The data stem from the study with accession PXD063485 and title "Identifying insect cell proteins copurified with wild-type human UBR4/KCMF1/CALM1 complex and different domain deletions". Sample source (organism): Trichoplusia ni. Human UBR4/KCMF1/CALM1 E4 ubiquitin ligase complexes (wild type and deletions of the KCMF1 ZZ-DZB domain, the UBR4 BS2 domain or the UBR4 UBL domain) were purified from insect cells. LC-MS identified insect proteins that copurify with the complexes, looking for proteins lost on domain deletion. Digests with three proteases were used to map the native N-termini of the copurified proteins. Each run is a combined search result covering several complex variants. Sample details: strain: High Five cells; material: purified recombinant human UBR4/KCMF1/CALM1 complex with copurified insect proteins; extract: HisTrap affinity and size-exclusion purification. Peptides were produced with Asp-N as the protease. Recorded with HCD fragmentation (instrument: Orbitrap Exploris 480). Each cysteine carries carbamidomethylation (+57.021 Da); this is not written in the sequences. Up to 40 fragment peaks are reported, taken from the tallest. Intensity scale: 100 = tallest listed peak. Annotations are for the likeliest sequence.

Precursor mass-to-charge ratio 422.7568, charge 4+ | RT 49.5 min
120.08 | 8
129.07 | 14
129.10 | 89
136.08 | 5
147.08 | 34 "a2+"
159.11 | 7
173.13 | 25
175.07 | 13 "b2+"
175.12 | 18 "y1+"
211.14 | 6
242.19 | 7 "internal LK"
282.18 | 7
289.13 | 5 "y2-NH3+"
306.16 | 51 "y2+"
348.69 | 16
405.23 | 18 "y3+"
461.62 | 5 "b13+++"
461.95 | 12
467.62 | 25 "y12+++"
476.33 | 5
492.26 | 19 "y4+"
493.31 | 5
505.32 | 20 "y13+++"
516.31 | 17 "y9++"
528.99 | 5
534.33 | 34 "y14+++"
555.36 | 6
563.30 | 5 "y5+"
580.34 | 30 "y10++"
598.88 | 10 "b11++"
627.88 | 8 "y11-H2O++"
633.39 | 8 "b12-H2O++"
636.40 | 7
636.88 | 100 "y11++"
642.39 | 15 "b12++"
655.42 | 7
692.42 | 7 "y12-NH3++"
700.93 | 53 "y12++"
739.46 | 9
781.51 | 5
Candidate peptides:
#1 SSLKLQKRLAASVMR [0.99]
Modified residues: none; Formula: C72H134N24O20S; Monoisotopic mass: 1686.9927 Da; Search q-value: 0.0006; Protein match: Ribosomal protein L19 (LOC113496638, A0A7E5VTX2); Protein's organism: Trichoplusia ni; Precursor neutral mass: 1686.998 Da; Termini: one end was not made by the enzyme